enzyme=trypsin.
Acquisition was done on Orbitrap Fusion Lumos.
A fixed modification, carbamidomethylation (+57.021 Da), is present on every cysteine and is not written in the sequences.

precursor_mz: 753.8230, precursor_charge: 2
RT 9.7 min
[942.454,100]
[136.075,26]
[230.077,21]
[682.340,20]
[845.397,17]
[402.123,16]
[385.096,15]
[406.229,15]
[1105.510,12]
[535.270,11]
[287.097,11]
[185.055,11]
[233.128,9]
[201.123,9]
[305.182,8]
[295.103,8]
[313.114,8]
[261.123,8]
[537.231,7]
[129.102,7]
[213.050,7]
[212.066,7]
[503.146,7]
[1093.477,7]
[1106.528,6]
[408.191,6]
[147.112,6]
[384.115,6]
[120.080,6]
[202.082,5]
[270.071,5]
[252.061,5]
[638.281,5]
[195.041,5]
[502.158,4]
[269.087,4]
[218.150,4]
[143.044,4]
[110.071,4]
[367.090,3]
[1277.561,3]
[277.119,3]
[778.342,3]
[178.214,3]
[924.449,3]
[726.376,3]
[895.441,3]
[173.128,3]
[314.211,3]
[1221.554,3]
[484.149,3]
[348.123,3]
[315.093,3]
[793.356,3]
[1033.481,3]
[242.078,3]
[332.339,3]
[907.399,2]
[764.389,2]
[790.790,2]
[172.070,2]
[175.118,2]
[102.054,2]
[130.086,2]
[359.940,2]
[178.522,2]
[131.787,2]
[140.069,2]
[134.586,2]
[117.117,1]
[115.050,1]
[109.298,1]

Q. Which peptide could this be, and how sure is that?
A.
1. DNGDYPYFETSAK, 99%

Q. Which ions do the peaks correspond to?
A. y1+ at 147.11; y2+ at 218.15; y3+ at 305.18; y4+ at 406.23; y5+ at 535.27; y6+ at 682.34; y7+ at 845.40; y8+ at 942.45; y9+ at 1105.51; y11+ at 1277.56; b2+ at 230.08; b3+ at 287.10; b4+ at 402.12; y1-H2O+ at 129.10; y1-NH3+ at 130.09; y2-NH3+ at 201.12; y8-H2O+ at 924.45; b2-H2O+ at 212.07; b2-NH3+ at 213.05; b3-H2O+ at 269.09; b3-NH3+ at 270.07; b4-H2O+ at 384.12; b4-NH3+ at 385.10; a2+ at 202.08; int NG at 172.07; int YP-CO at 233.13; int YP at 261.12; int FE at 277.12; int PYF at 408.19; int PYFE at 537.23; int PYFET at 638.28; imm E at 102.05; imm F at 120.08; imm Y at 136.08

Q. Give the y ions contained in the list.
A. y1, y2, y3, y4, y5, y6, y7, y8, y9 and y11.

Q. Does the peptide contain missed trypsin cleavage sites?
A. No missed cleavages.